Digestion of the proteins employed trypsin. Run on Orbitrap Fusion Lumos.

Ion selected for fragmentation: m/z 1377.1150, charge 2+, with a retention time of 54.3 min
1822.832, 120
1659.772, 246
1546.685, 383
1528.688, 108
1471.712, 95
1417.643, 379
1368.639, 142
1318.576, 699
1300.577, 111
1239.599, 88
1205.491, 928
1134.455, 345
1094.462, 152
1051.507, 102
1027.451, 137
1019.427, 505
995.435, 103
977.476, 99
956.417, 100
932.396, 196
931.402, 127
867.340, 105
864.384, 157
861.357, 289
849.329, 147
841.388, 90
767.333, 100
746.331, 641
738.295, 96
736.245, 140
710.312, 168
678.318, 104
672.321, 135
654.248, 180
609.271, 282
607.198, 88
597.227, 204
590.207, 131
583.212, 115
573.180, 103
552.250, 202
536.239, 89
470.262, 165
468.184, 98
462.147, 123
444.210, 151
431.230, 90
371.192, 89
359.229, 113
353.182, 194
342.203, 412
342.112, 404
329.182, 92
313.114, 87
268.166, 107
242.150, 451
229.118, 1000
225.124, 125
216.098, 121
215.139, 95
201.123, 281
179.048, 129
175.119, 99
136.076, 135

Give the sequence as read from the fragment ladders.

Precursor m/z = 1377.1150, charge = 2+, neutral mass = 2752.215 Da.

y series from the C-terminal end, starting value H2O + H+ (19.018):
y1 179.048: +160.030 = C(+57.02)
y2 342.112: +163.064 = Y
y4 552.250: +210.138 = a gap, perhaps L/I + P
y5 609.271: +57.021 = G
y6 746.331: +137.060 = H
y7 861.357: +115.026 = D
y8 932.396: +71.039 = A
y9 1019.427: +87.031 = S
y10 1134.455: +115.028 = D
y11 1205.491: +71.036 = A
y12 1318.576: +113.085 = L/I
y13 1417.643: +99.067 = V
y14 1546.685: +129.042 = E
y15 1659.772: +113.087 = L/I
y16 1822.832: +163.060 = Y
Intact peptide (MH+) less the final y ion: 930.39 = unidentified residues

b ions in order from the N-terminus, measured from a proton (1.007):
b2 229.118: +228.111 = a gap, perhaps D + L/I, or E + V, or M + P
b3 342.203: +113.085 = L/I
b4 470.262: +128.059 = Q
b6 672.321: +202.059 = a gap, perhaps A + M, or D + S
b(n) 931.402: +259.081 = a gap, perhaps C(+57.02) + V, or M + Q
b(n) 1094.462: +163.060 = Y

Sequence with mass gaps: [gap 228.111]LQ[gap 202.059][gap 259.081]YLEVLADSADHG[gap 210.138]YC(cam). L = Leu or Ile.

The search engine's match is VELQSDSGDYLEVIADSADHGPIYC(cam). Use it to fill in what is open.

The gap of 228.111 is VE, calculated 228.111.
The gap of 202.059 is SD, calculated 202.059.
The gap of 259.081 is SGD, calculated 259.080.
The gap of 210.138 is PI, calculated 210.137.
Total: 2752.217 Da calculated, 2752.215 Da from the precursor.

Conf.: 0.99
Marked peaks:
* 136.076 = immonium Y
* 179.048 = y1
* 201.123 = a2
* 216.098 = internal-QS
* 229.118 = b2
* 242.150 = internal-LQ
* 268.166 = internal-GPI
* 329.182 = internal-LQS
* 342.112 = y2
* 342.203 = b3
* 353.182 = internal-ELQ-H2O
* 371.192 = internal-ELQ
* 431.230 = internal-GPIY
* 444.210 = internal-LQSD
* 470.262 = b4
* 552.250 = y4
* 609.271 = y5
* 672.321 = b6
* 746.331 = y6
* 861.357 = y7
* 931.402 = b9
* 932.396 = y8
* 1019.427 = y9
* 1094.462 = b10
* 1134.455 = y10
* 1205.491 = y11
* 1318.576 = y12
* 1417.643 = y13
* 1528.688 = y14-H2O
* 1546.685 = y14
* 1659.772 = y15
* 1822.832 = y16